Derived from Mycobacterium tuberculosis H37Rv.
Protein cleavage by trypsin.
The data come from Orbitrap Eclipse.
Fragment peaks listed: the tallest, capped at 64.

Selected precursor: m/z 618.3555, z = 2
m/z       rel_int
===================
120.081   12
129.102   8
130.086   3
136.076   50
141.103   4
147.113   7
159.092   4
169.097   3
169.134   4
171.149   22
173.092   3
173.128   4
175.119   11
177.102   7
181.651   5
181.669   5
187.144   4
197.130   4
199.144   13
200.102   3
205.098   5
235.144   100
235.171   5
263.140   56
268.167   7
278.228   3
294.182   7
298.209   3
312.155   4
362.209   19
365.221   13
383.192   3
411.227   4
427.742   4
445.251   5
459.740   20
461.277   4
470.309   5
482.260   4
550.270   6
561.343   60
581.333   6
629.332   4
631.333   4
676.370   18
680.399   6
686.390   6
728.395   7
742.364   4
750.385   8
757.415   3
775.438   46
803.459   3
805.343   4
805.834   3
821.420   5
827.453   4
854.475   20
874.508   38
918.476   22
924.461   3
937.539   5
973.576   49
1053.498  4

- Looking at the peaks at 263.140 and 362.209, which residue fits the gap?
  The residue matching the gap of 99.069 is valine (V), residue mass 99.068.

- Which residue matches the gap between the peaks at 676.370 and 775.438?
  Gap of 99.068 observed, consistent with residue mass 99.068 for valine (V).

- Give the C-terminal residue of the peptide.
  Lysine, i.e. K.

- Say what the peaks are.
  - 120.081: Imm-F
- 129.102: y1-18
- 130.086: y1-17
- 136.076: Imm-Y
- 147.113: y1
- 169.134: int. PV-28
- 171.149: int. VV-28
- 197.130: int. PV
- 199.144: int. VV
- 235.144: a2
- 263.140: b2
- 268.167: int. PVA
- 294.182: y2
- 312.155: int. VDP
- 362.209: b3
- 365.221: y3
- 383.192: int. DPVA
- 411.227: int. VVDP
- 461.277: b4
- 561.343: y5
- 676.370: y6
- 775.438: y7
- 874.508: y8
- 973.576: y9

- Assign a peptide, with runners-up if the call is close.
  {"YVVVVDPVAFK": "99%"}

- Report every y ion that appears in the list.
  y1, y2, y3, y5, y6, y7, y8 and y9.

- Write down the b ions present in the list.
  b2, b3 and b4.

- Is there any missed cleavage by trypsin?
  No.